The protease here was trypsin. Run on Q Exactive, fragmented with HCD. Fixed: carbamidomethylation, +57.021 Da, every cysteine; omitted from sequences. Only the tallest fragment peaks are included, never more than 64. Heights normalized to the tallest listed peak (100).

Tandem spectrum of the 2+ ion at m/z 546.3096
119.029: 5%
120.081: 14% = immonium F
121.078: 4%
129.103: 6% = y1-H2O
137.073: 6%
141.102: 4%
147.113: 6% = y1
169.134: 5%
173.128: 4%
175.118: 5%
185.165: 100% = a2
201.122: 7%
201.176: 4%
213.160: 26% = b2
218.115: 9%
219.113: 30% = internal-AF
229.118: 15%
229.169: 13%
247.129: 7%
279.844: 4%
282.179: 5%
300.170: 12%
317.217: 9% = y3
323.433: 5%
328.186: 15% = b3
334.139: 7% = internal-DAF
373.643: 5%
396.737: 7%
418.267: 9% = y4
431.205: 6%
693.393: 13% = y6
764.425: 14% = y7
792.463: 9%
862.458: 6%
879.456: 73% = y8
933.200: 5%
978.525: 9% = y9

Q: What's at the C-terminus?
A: Lysine (K).

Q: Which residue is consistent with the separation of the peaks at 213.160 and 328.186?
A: Gap 115.026: aspartate (D), residue mass 115.027.

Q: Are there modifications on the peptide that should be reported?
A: None.

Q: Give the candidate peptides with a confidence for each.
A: LVDAFQTGLK
Match confidence: confident, 99%
Other possibilities: none